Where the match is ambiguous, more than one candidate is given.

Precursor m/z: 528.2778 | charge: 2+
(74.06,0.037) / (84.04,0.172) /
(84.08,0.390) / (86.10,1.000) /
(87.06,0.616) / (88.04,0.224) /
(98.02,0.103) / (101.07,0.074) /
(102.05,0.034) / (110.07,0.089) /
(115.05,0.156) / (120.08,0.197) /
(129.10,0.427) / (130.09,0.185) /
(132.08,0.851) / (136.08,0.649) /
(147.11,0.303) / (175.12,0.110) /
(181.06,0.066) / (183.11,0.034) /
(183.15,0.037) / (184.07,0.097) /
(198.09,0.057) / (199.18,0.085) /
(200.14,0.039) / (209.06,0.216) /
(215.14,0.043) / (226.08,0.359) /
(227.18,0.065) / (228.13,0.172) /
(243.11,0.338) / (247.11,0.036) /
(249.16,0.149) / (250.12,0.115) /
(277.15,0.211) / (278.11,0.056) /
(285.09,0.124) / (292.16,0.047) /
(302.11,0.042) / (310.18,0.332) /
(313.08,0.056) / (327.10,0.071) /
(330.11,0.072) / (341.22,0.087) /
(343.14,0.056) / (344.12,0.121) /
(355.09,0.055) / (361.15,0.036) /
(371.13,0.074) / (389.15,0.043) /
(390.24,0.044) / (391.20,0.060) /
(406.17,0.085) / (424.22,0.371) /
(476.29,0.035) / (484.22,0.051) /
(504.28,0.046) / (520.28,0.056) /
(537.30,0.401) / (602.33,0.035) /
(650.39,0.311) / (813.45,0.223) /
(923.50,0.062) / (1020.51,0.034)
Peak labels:
147.11 → y1 +K
310.18 → y2 +Y
424.22 → y3 +N
537.30 → y4 +L
650.39 → y5 +L
813.45 → y6 +Y
243.11 → b2 +NQ
406.17 → b3 +Y
129.10 → y1-H2O
130.09 → y1-NH3
292.16 → y2-H2O
520.28 → y4-NH3
226.08 → b2-NH3
389.15 → b3-NH3
87.06 → a1
199.18 → int. LL-CO
200.14 → int. LN-CO
227.18 → int. LL
228.13 → int. LN
249.16 → int. YL-CO
250.12 → int. NY-CO
277.15 → int. YL
278.11 → int. NY
341.22 → int. LLN
390.24 → int. YLL
391.20 → int. LNY
504.28 → int. YLLN
84.04 → imm Q-NH3
84.08 → imm K-NH3
86.10 → imm L/I
101.07 → imm Q
136.08 → imm Y
Matches:
1) NQYLLNYK, near certain, 99%
Mods: none
Elemental formula: C49H74N12O14
Calculated monoisotopic mass: 1054.5447 Da
Protein: Uncharacterized protein (PF3D7_0707200, C0H4L9)
Organism: Plasmodium falciparum
Observed mass: 1054.541 Da
Residues the ladder does not order: N1-Q2

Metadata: Material from Plasmodium falciparum 3D7 was analysed. The enzyme used for digestion was trypsin. These spectra were measured on Q Exactive.